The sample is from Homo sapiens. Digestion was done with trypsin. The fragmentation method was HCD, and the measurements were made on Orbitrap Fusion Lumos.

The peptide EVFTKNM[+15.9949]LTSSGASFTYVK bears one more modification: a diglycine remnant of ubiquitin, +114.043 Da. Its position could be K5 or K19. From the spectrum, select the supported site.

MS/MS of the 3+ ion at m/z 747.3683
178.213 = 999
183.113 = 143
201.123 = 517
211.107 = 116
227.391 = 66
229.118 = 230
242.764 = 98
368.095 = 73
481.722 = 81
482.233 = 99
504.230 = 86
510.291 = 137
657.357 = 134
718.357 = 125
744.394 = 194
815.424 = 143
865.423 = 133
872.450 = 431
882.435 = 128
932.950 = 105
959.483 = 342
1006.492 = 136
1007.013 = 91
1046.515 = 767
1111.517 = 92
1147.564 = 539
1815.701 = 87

The modified residue is K5: EVFTK[+114.0429]NM[+15.9949]LTSSGASFTYVK. The modification must be on K5, not on K19, to fit y8 at 872.450, y10 at 1046.515 and y11 at 1147.564.

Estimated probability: 0.99
Fragment matches:
- 510.291: y4
- 657.357: y5
- 744.394: y6
- 815.424: y7
- 872.450: y8
- 959.483: y9
- 1046.515: y10
- 1147.564: y11
- 882.435: y15++
- 932.950: y16++
- 1006.492: y17++
- 229.118: b2
- 211.107: b2-H2O
- 481.722: b7-H2O++
- 201.123: a2